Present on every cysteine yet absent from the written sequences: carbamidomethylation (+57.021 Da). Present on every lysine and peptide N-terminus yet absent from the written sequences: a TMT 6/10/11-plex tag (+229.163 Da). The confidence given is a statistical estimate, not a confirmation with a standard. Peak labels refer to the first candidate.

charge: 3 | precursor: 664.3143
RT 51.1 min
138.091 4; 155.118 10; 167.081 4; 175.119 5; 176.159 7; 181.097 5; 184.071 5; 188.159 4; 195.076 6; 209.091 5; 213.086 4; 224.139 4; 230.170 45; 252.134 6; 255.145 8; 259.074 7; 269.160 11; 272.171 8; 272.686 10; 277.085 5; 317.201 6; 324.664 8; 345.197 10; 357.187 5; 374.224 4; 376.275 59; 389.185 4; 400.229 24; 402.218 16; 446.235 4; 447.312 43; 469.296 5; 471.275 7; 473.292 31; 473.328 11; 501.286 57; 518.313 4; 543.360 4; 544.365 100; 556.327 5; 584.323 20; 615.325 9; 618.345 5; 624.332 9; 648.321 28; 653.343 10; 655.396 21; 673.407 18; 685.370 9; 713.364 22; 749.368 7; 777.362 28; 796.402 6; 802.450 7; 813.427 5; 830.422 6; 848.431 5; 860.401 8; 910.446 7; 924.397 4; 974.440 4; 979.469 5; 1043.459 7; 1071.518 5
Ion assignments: 230.17 intact tag, 259.07 internal M[Oxidation]E-H2O, 272.69 y3^2+, 277.09 internal M[Oxidation]E, 317.20 a1, 345.20 b1, 374.22 a2, 376.28 y1, 402.22 b2, 447.31 y2, 473.29 a3, 501.29 b3, 544.37 y3, 584.32 b4-CH4SO, 648.32 b4, 655.40 y4-H2O, 673.41 y4, 713.36 b5-CH4SO, 749.37 a5, 777.36 b5, 860.40 b6-CH4SO, 924.40 b6, 974.44 b7-CH4SO
First choice: DGVM[Oxidation]EM[Oxidation]NS[Phospho]IEPAK
Confidence: 99%
Elemental formula: C74[13C]8H138N17[15N]2O31PS2
Error: +0.8 ppm
Backbone bonds with an ion: 10 of 12
Observed mass: 1989.921 Da
Residues the ladder does not order: N7-I9

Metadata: Sample organism: Homo sapiens. Sample details: strain: KKU-100; material: biliary tract cancer cells; extract: IMAC phosphopeptide enrichment. Digestion of the proteins employed trypsin. Instrument used: Q Exactive.